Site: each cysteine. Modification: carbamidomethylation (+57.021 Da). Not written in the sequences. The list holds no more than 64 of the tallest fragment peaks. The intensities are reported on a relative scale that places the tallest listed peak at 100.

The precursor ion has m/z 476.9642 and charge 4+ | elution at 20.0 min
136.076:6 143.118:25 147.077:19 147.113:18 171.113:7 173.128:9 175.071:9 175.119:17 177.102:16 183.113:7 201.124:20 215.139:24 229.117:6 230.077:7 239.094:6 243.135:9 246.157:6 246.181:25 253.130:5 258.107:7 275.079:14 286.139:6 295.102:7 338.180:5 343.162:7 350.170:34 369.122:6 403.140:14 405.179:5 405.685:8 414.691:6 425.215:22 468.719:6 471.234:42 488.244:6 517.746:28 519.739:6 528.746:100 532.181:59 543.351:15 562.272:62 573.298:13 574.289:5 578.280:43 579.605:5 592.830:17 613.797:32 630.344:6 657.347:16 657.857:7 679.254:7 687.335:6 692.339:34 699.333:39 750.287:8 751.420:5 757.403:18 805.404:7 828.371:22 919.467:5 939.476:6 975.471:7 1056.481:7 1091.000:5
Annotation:
y8^2+	528.746
y4	562.272
b4	532.181
y9^2+	578.280
y7^2+	471.234
y5	699.333
y5^2+	350.170
y10^2+	613.797
internal-AV-28	143.118
internal-LE-28	215.139
y6	828.371
y3	425.215
internal-DL-28	201.124
y1	175.119
b2	275.079
b3	403.140
internal-LE	243.135
y6-18^2+	405.685
b6	750.287
y8	1056.481
internal-QE	258.107
b5	679.254
internal-AV	171.113
y6^2+	414.691
y11^2+	687.335
internal-DL	229.117
y8-18^2+	519.739
internal-AVD	286.139
Imm-Y	136.076
y2	338.180
internal-QEF	405.179
Interpretation: NCQEFAVDLEHHSYR - confident
Mods: only the fixed ones | Chemical formula: C81H117N25O27S | Calculated mass: 1903.8271 Da | Precursor mass error: +0.3 ppm | Intensity explained: 65% | Source protein: Exosome complex component 10 (EXOSC10, Q01780) | Precursor neutral mass: 1903.828 Da | Residues whose order the peaks leave open: N1-C2

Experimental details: Species of origin: Homo sapiens. Sample conditions: run type: fraction series; strain: Hep3B; material: cells; health: hepatocellular carcinoma; method: Q Exactive, data-dependent LC-MS/MS; fraction: fraction 23. Which fragmentation method? HCD.